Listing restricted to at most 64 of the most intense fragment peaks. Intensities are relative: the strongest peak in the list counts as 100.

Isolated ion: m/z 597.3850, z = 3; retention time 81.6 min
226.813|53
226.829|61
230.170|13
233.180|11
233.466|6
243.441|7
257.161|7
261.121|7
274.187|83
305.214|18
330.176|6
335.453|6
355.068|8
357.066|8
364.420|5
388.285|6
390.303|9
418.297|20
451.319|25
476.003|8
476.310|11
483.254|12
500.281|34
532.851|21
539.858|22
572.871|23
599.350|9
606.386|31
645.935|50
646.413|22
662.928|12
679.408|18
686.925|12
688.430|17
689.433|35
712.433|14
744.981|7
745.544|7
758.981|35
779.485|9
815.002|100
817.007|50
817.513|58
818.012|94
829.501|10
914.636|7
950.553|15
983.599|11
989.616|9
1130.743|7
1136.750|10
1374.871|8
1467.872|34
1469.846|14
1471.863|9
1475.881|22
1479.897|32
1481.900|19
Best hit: (+304.21)-LIDK(+304.21)LVPEVR (prob. 0.99)
Mass error: +0.5 ppm | Bond coverage: 6 of 9 | Taxon: Bdellovibrio bacteriovorus | Precursor neutral mass: 1789.133 Da
Marked peaks: 274.187 is y2; 645.935 is b6 2+; 758.981 is b8 2+; 500.281 is y4; 572.871 is y7 2+; 646.413 is b3; 539.858 is b4 2+; 418.297 is b1; 305.214 is whole tag; 712.433 is y6; 483.254 is y4-NH3; 686.925 is y9 2+; 599.350 is y5; 390.303 is a1; 257.161 is y2-NH3

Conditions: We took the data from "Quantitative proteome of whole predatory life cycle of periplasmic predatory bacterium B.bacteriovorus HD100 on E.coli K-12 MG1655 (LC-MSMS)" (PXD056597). The sample material stems from Bdellovibrio bacteriovorus HD100. Experimental condition: strain: HD100 and K-12 MG1655; material: cell pellet; genotype: wild type; medium: Ca/HEPES buffer. The protease here was trypsin. The experiment used Orbitrap Fusion Lumos as its mass spectrometer.